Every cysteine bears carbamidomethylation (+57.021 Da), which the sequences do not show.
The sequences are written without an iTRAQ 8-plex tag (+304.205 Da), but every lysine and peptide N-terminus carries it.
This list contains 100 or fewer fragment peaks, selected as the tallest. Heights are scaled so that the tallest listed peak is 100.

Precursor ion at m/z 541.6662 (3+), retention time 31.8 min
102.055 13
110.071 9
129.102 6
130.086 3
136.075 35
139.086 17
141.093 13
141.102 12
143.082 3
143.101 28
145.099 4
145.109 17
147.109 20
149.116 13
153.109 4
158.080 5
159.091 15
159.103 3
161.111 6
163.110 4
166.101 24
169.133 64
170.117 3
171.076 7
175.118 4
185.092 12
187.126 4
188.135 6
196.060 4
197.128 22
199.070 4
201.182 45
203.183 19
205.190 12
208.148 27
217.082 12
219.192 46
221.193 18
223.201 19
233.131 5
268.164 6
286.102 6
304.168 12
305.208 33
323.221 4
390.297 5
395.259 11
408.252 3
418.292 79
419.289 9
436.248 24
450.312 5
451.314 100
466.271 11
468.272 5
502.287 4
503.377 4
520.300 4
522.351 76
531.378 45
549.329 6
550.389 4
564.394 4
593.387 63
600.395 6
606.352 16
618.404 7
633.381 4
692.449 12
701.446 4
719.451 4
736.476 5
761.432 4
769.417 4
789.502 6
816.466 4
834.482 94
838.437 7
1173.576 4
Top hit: LLSTDPVAAK
P(correct): 0.99
PTMs: only the fixed ones
Chemical formula: C59[13C]14H127N17[15N]2O21
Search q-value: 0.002
What each peak is: int. AA at 143.082, int. PV-CO at 169.133, int. PV at 197.128, int. TD-H2O at 199.070, int. TD at 217.082, int. PVA at 268.164, cleaved tag at 305.208, a1 at 390.297, y5 2+ at 395.259, b1 at 418.292, y1 at 451.314, a2 at 503.377, y2 at 522.351, b2 at 531.378, y3 at 593.387, b3-H2O at 600.395, b3 at 618.404, y4 at 692.449, b4-H2O at 701.446, b4 at 719.451, y5 at 789.502, b5-H2O at 816.466, b5 at 834.482

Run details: Proteins were digested with trypsin. For these measurements the instrument was Q Exactive.